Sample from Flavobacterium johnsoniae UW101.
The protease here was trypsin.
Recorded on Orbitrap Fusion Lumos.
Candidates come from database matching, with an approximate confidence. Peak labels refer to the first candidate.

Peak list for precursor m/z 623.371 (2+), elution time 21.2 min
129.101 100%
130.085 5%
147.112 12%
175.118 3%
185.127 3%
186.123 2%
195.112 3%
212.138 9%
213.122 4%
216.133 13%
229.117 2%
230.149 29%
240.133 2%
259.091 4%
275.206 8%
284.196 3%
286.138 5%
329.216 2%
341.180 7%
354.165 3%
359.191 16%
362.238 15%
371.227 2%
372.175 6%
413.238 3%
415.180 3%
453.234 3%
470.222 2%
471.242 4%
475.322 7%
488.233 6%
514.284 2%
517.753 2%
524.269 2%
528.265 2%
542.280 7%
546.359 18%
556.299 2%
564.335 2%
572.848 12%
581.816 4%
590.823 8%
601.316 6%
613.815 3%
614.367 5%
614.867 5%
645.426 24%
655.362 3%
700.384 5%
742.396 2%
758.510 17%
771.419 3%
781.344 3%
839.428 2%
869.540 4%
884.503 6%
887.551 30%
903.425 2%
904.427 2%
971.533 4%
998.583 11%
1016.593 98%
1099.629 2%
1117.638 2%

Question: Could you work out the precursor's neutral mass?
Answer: Neutral mass = 2 × (m/z − 1.00728) = 1244.727 Da.

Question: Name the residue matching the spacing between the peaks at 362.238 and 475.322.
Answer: The residue matching the gap of 113.084 is leucine or isoleucine (L/I), residue mass 113.084.

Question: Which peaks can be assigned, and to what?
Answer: 147.112 -> y1, 275.206 -> y2, 362.238 -> y3, 475.322 -> y4, 546.359 -> y5, 645.426 -> y6, 758.510 -> y7, 887.551 -> y8, 1016.593 -> y9, 572.848 -> y10++, 230.149 -> b2, 359.191 -> b3, 488.233 -> b4, 601.316 -> b5, 700.384 -> b6, 771.419 -> b7, 884.503 -> b8, 971.533 -> b9, 1099.629 -> b10, 129.101 -> y1-H2O, 130.085 -> y1-NH3, 869.540 -> y8-H2O, 998.583 -> y9-H2O, 564.335 -> y10-NH3++, 212.138 -> b2-H2O, 213.122 -> b2-NH3, 341.180 -> b3-H2O, 470.222 -> b4-H2O, 614.367 -> precursor-H2O++, 185.127 -> int AL, 216.133 -> int SK, 259.091 -> int EE, 284.196 -> int IVA, 329.216 -> int LSK, 354.165 -> int EEI-H2O, 371.227 -> int VALS, 372.175 -> int EEI, 413.238 -> int EIVA, 471.242 -> int EEIV, 614.867 -> precursor-H2O++ 13C

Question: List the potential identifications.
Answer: TKEEIVALSKK
Est. probability: 99%

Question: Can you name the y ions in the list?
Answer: y1, y2, y3, y4, y5, y6, y7, y8, y9 and y10.

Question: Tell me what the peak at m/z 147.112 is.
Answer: Identity of m/z 147.112: y1 - the last residue (K), charge 1+.

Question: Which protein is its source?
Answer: Glutamate racemase (murI, A5FJA0), residues 47 to 57.